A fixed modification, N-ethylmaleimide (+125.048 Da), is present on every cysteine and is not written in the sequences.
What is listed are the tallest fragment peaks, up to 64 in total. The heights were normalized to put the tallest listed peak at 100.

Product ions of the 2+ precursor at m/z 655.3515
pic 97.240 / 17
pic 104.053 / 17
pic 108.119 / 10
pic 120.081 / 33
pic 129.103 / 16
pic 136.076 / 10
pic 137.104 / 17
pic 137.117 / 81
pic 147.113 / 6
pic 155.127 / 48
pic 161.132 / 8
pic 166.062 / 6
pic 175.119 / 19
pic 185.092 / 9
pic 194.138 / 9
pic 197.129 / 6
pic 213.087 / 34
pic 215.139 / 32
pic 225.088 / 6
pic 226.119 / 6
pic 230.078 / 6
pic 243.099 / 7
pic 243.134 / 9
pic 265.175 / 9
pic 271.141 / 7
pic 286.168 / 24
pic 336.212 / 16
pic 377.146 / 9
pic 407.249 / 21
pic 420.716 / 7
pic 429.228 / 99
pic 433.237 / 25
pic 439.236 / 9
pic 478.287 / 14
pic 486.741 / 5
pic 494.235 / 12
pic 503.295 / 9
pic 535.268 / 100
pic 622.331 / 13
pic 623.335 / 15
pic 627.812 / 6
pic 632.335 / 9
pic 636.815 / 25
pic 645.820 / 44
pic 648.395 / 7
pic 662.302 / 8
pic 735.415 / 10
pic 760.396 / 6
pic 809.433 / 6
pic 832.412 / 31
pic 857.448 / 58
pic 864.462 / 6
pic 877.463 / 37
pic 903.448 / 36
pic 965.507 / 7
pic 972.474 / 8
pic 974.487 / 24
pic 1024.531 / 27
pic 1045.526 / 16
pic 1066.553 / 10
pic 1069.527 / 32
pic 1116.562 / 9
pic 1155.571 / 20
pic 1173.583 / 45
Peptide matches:
- K(+8.01)GAAAAGLNDFMK(+8.01) - 0.99
PTMs: a heavy SILAC label on K1 and a heavy SILAC label on K13
Formula: C44[13C]12H92N12[15N]4O17S
Precursor mass error: +4.1 ppm
Backbone bonds with an ion: 10 of 12
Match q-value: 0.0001
Protein match: Stress-induced-phosphoprotein 1 (Stip1, Q9VPN5)
Annotation: 104.053: imm(M), 120.081: imm(F), 137.117: y1-H2O, 155.127: y1, 194.138: b2, 265.175: b3, 271.141: GAAA internal, 286.168: y2, 336.212: b4, 377.146: NDF internal, 407.249: b5, 433.237: y3, 439.236: b10 2+, 478.287: b6, 648.395: b8, 662.302: y5, 832.412: y7, 877.463: b10, 903.448: y8, 974.487: y9, 1024.531: b11, 1045.526: y10, 1116.562: y11, 1155.571: b12, 1173.583: y12

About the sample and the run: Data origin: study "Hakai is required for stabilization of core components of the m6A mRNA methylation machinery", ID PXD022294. The sample was prepared from Drosophila melanogaster. Sample conditions: strain: S2R+; material: cells; silac mix: Hakai knockdown (heavy) vs lacZ control knockdown (light), forward. The proteins underwent trypsin digestion. Acquisition: HCD on Q Exactive Plus.